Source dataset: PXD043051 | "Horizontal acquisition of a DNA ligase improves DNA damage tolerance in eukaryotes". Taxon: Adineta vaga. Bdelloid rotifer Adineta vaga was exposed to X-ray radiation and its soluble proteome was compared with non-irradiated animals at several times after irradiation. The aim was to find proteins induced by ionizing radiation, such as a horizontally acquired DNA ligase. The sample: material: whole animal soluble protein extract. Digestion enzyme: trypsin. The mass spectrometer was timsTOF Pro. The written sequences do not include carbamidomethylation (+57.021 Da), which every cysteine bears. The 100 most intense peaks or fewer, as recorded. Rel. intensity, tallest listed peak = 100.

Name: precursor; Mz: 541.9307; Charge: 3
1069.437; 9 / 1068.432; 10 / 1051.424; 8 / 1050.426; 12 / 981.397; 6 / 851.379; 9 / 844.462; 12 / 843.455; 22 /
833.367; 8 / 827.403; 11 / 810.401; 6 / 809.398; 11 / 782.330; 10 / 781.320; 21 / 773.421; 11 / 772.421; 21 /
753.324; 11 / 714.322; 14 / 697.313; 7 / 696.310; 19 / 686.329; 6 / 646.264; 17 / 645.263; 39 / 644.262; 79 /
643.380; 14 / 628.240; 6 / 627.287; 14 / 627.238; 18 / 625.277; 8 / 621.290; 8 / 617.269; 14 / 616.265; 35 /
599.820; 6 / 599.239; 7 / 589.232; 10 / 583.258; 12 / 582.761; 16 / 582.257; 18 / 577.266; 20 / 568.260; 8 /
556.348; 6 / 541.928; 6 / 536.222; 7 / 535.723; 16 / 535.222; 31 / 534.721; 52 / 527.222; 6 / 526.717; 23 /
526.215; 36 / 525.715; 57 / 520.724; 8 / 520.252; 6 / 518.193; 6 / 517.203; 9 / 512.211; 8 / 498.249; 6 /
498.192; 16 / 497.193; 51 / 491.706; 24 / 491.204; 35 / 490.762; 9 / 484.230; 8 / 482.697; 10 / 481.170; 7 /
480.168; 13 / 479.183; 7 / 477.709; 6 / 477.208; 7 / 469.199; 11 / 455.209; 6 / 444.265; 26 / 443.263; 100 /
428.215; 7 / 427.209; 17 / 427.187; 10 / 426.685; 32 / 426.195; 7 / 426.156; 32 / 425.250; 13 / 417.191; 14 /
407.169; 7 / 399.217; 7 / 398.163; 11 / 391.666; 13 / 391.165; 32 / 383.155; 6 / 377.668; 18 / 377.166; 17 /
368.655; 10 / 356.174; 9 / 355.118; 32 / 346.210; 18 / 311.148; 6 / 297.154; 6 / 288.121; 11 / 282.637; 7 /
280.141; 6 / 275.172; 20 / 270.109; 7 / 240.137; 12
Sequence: CGHAAFHAESIPAAGK (confidence 99%)
Formula: C70H106N22O21S | Calculated monoisotopic mass: 1622.7624 Da | Backbone bonds with an ion: 11 of 15 | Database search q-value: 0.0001
Fragment annotation:
ion	m/z
y5	443.263
b6	644.262
b10-H2O^2	525.715
b10^2	534.721
b5	497.193
b6 iso1	645.263
b10-H2O^2 iso1	526.215
a6	616.265
b9^2	491.204
b7^2	391.165
b4	426.156
b3	355.118
b8^2	426.685
b10^2 iso1	535.222
y5 iso1	444.265
b9^2 iso1	491.706
b10-H2O^2 iso2	526.717
y9	843.455
y8	772.421
b7	781.320
y3	275.172
b11-H2O^2	582.257
y4	346.210
int. HAAF	427.209
b6 iso2	646.264
b10^2 iso2	535.723
b5 iso1	498.192
b11-H2O^2 iso1	582.761
y7	643.380
a6 iso1	617.269
b7^2 iso1	391.666
int. PAA	240.137
b11-H2O^2 iso2	583.258
b10-H2O	1050.426
y9 iso1	844.462
y8 iso1	773.421
a4	398.163
a5	469.199
a7	753.324
int. AES	288.121
b10	1068.432
b8^2 iso1	427.187
b7 iso1	782.330
int. AFH	356.174
b10 iso1	1069.437
y10^2	490.762
b10-H2O iso1	1051.424
int. AES-H2O	270.109
int. HAAF iso1	428.215
b5-H2O	479.183
b10^2 iso3	536.222
b10-H2O^2 iso3	527.222
int. HAA	280.141
int. PAAG	297.154
b9	981.397
y12^2	599.820
p^3	541.928
y6	556.348